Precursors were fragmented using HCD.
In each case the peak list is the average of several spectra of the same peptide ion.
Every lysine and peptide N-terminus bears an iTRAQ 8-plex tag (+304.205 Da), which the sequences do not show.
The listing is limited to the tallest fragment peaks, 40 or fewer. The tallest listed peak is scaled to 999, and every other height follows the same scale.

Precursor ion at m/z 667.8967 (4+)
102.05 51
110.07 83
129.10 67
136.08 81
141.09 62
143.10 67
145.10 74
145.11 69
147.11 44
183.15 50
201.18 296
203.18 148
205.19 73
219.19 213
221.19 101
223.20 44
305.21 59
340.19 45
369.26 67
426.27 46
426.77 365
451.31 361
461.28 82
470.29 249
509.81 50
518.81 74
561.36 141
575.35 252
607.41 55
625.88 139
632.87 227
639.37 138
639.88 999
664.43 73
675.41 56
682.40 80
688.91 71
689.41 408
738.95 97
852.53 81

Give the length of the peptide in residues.
It has 17 residues.

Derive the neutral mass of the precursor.
It comes to 2667.558 Da, via (m/z − 1.00728) × 4.

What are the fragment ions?
* 102.05 = imm E
* 305.21 = tag ion
* 340.19 = internal PLE
* 369.26 = b1^2+
* 426.27 = internal VVLN
* 426.77 = b2^2+
* 451.31 = y1
* 461.28 = b3-18^2+
* 470.29 = b3^2+
* 509.81 = b4-18^2+
* 518.81 = b4^2+
* 575.35 = b5^2+
* 607.41 = y3
* 639.88 = b6^2+
* 664.43 = y4
* 689.41 = b7^2+
* 738.95 = b8^2+
* 852.53 = b2

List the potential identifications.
{"KDSPLEVVVLNDSGGVK": "85%", "KDSPLDIIAINDTGGVK": "10%"}

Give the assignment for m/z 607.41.
For m/z 607.41, the assignment is y3: the last 3 residues (GVK), charge 1+.

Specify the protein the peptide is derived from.
Glyceraldehyde-3-phosphate dehydrogenase GAPB, chloroplastic (GAPB, P25857), residues 104 to 120.

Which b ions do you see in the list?
b1, b2, b3, b4, b5, b6, b7 and b8.

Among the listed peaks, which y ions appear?
y1, y3 and y4.